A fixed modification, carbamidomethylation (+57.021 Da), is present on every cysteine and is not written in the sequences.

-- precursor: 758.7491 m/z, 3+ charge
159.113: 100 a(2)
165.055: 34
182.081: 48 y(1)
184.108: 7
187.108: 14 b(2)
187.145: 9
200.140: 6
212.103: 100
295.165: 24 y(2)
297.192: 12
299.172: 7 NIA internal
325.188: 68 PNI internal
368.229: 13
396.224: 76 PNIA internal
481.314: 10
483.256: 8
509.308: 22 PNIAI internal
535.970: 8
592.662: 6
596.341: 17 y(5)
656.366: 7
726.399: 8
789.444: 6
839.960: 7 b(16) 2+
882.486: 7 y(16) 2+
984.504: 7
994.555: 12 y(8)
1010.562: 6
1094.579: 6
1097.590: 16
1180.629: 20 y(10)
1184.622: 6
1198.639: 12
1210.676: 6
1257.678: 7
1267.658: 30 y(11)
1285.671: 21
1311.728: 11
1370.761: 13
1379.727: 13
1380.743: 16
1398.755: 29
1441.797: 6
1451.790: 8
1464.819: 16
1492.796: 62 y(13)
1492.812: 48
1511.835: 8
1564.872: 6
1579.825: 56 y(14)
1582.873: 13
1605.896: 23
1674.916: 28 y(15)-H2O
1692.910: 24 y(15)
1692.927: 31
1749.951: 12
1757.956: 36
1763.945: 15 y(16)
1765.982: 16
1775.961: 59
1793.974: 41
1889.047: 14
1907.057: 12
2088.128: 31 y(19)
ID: SVPNIAISPKSADREIISTLY
Estimated confidence: 99%
Mods: none | Theoretical neutral mass: 2273.2267 Da | Matched intensity: 47% | Cleavages seen: 11 of 20 | Protein match: Hydroxyacid-oxoacid transhydrogenase, mitochondrial (hphd-1, Q9U2M4) | Residues: 438-458 | Species: Caenorhabditis elegans | Precursor neutral mass: 2273.225 Da | Peptide ends: one end was not made by the enzyme | Residues whose order the peaks leave open: S1-V2, P3-I5, P9-K10, A12-D13, R14-I16, I17-T19

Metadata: Sampled organism(s): Caenorhabditis elegans. The sample: strain: syp-4::ha(ie29); gfp::cosa-1(meIs8); genotype: HA-tagged SYP-4, GFP-tagged COSA-1; material: meiotic nuclei from germline; time: young adult (48 hours after L1); medium: peptone-enriched nematode growth medium with E. coli OP50; treatment: bait: anti-HA antibody (SYP-4::HA); extract: anti-HA immunoprecipitation, in-gel digestion. Digestion enzyme: chymotrypsin.